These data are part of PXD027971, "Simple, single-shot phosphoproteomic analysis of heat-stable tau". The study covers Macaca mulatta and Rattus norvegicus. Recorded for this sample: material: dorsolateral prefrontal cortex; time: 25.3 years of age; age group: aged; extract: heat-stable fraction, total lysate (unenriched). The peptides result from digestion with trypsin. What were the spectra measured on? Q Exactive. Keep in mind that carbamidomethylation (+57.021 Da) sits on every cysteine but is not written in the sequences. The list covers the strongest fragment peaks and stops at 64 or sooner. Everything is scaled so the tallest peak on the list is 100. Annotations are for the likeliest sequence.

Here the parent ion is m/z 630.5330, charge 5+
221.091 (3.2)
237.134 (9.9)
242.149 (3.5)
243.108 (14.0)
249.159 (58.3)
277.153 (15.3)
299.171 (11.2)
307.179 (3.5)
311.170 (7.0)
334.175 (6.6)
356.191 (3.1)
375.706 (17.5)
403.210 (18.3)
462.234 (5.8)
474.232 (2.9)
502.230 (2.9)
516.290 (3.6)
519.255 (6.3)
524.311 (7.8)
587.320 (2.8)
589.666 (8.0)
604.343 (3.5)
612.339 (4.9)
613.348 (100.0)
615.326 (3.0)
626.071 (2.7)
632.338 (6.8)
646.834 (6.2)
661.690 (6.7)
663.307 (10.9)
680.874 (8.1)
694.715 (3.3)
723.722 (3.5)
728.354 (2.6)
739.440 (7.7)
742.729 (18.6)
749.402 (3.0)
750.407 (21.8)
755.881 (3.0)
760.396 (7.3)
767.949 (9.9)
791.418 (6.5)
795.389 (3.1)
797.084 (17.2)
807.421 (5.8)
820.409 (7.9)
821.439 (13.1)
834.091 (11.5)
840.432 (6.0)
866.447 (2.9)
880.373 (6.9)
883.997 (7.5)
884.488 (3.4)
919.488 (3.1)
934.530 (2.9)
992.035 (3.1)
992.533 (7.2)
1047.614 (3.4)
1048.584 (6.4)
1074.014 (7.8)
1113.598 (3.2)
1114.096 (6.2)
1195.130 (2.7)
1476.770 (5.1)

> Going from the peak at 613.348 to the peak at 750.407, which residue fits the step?
The residue mass of histidine (H) is 137.059, which matches the gap of 137.059.

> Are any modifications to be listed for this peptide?
None.

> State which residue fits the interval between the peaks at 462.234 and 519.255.
Subtraction gives 57.021, which matches the residue mass of glycine (G) (57.021).

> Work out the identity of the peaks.
y3 at 403.210, y4 at 516.290, y5 at 613.348, y5^2 at 307.179, y6 at 750.407, y6^2 at 375.706, y7 at 821.439, y8 at 934.530, y9 at 1047.614, y9^2 at 524.311, y12^2 at 680.874, y13^2 at 749.402, y15^2 at 883.997, y15^3 at 589.666, y17^2 at 992.035, y17^3 at 661.690, y18^3 at 694.715, y19^3 at 723.722, y20^2 at 1113.598, y20^3 at 742.729, y21^2 at 1195.130, y21^3 at 797.084, b2 at 277.153, b3 at 334.175, b4 at 462.234, b5 at 519.255, b6 at 632.338, b7 at 760.396, b5-NH3 at 502.230, a2 at 249.159, a6 at 604.343, internal-YG at 221.091, internal-LQ at 242.149, internal-GQG at 243.108, internal-LGQ at 299.171, internal-LGQG at 356.191, y17^2 M+1 at 992.533, y20^2 M+1 at 1114.096

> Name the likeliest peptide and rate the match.
YLGQGLQYGSVTDLRHPTDLLAHPLPMR
Est. probability: 0.99
Could also be: none found

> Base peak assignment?
That peak, m/z 613.348, is y5: the last 5 residues (PLPMR), charge 1+.

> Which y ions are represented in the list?
y3, y4, y5, y6, y7, y8, y9, y12, y13, y15, y17, y18, y19, y20 and y21.

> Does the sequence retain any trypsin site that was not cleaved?
The peptide has 1, after R15.

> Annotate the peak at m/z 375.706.
What appears at m/z 375.706 is y6^2, namely the last 6 residues (HPLPMR), charge 2+.